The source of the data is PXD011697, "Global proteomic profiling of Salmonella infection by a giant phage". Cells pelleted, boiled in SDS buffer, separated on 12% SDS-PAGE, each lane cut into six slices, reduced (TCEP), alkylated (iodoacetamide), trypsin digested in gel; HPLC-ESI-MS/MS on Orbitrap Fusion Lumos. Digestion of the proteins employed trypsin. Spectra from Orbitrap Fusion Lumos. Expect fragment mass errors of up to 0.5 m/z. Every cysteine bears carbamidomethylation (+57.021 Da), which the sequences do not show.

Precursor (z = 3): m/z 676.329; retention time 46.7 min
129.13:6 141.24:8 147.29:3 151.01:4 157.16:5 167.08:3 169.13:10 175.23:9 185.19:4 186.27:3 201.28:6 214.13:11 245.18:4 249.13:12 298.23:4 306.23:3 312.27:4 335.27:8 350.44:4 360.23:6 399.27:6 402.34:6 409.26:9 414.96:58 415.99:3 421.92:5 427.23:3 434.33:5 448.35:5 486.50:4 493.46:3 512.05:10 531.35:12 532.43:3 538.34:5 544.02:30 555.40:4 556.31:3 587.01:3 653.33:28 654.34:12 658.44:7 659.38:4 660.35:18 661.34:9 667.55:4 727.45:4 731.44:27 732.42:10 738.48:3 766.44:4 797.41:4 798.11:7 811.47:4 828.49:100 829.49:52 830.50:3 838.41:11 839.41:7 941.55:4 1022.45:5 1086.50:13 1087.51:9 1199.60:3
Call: TM[+15.9949]GKPPVDEDIPAEEQVR - 99%
PTMs: oxidation on M2 | Formula: C85H139N23O32S | Calculated mass: 2025.9677 Da | Intensity explained: 63% | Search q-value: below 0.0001 | Measured neutral mass: 2025.965 Da | Residues the ladder does not order: T1-M2, P5-V7, Q16-V17
Ion assignments:
mz,ion
175.23,y1+
402.34,y3+
660.35,y5+
731.44,y6+
828.49,y7+
414.96,y7++
941.55,y8+
797.41,y14++
249.13,b2+
306.23,b3+
434.33,b4+
727.45,b7+
421.92,b8++
486.50,b9++
1086.50,b10+
544.02,b10++
1199.60,b11+
157.16,y1-H2O+
811.47,y7-NH3+
531.35,y4+ or b5+
661.34,y5+ iso1
732.42,y6+ iso1
829.49,y7+ iso1
1087.51,b10+ iso1